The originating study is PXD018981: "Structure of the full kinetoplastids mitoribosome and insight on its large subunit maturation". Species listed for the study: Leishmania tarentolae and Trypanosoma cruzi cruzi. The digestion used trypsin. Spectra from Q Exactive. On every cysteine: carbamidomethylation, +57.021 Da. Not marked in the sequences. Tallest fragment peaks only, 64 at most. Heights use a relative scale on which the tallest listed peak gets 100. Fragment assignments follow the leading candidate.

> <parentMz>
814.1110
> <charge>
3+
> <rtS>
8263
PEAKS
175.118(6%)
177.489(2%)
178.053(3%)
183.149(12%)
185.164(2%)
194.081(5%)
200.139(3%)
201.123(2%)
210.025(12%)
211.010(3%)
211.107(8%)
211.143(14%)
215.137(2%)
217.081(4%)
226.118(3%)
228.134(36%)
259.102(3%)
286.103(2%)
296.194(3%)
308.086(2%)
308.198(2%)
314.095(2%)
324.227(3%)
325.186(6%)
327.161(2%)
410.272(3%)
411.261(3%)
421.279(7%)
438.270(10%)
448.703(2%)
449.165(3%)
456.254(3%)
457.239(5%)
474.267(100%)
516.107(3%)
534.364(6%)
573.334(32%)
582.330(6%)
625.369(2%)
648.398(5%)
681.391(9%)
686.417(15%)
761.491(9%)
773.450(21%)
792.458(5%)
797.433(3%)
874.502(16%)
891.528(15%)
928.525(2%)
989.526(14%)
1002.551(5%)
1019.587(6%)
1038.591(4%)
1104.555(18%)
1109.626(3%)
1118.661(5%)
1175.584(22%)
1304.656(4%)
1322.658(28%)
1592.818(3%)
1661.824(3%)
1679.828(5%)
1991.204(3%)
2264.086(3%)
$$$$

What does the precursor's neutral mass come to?
A neutral mass of 2439.311 Da follows from (m/z − 1.00728) × 3.

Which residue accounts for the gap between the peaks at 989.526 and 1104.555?
The gap comes to 115.029. The residue that fits is aspartate (D), residue mass 115.027.

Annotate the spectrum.
y1 +R 175.118; y4 +PTT 474.267; y5 +V 573.334; y6 +L 686.417; y7 +S 773.450; y8 +T 874.502; y9 +D 989.526; y10 +D 1104.555; y11 +A 1175.584; y12 +F 1322.658; y16 1679.828; b2 +VQ 228.134; b3 +P 325.186; b4 +L 438.270; b7 +PLL 761.491; b10 +SGN 1019.587; b11 +V 1118.661; y4-H2O 456.254; y4-NH3 457.239; y12-H2O 1304.656; y16-H2O 1661.824; b2-NH3 211.107; b10-NH3 1002.551; a2 200.139; a4 410.272; internal-PL-CO 183.149; internal-LS 201.123; internal-PL 211.143; internal-DT 217.081; internal-QP 226.118; internal-SGN 259.102; internal-PLP 308.198; internal-LPL 324.227; internal-PLLS 411.261; internal-PLPL 421.279; internal-FADD 449.165; internal-PLPLL 534.364

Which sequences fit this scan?
VQPLPLLSGNVFADDTSLVPTTR (prob. 0.99)

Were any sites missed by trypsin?
No missed sites.

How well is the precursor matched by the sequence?
Error +4.2 ppm vs. calculated m/z 814.1076.

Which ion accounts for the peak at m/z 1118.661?
The signal at m/z 1118.661 is annotated b11: the first 11 residues (VQPLPLLSGNV), charge 1+.